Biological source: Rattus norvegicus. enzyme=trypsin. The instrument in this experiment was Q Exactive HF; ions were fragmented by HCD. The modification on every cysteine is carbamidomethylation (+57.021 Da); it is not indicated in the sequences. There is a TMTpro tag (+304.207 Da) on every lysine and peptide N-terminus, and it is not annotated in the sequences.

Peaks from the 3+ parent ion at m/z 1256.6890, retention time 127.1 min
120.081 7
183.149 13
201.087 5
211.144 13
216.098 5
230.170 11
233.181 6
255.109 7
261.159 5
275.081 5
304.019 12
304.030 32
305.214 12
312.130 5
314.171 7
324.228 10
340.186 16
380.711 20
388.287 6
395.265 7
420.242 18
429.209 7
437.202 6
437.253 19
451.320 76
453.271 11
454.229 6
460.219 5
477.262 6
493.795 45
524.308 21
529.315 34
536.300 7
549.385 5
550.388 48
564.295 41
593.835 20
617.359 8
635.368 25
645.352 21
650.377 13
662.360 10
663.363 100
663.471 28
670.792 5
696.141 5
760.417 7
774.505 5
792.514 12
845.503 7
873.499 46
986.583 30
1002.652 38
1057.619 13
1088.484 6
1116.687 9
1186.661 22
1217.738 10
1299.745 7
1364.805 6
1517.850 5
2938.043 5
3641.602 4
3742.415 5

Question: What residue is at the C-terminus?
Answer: K (lysine).

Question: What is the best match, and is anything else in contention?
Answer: DGSVPLLAEIFAGGCAGGSQVIFTNPLEIVK [secure, 99%]

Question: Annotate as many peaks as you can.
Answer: 663.363 -> b4, 451.320 -> y1, 550.388 -> y2, 873.499 -> b6, 564.295 -> b3, 1002.652 -> y6, 986.583 -> b7, 663.471 -> y3, 635.368 -> a4, 1186.661 -> b9, 645.352 -> b4-H2O, 524.308 -> internal PLLAE, 420.242 -> b1, 340.186 -> internal PLE, 183.149 -> internal PL-CO, 1057.619 -> b8, 211.144 -> internal PL, 305.214 -> tag ion, 792.514 -> y4, 453.271 -> internal PLEI, 324.228 -> internal PLL, 1217.738 -> y8, 1116.687 -> y7, 845.503 -> a6, 760.417 -> b5, 395.265 -> internal PLLA, 120.081 -> imm. F, 314.171 -> internal LAE, 1299.745 -> b10, 536.300 -> a3, 1364.805 -> y9, 454.229 -> internal NPLE, 477.262 -> b2, 774.505 -> y4-H2O, 201.087 -> internal AE, 1517.850 -> b12, 216.098 -> internal SQ, 261.159 -> internal IF, 275.081 -> internal GGC, 460.219 -> internal FTNP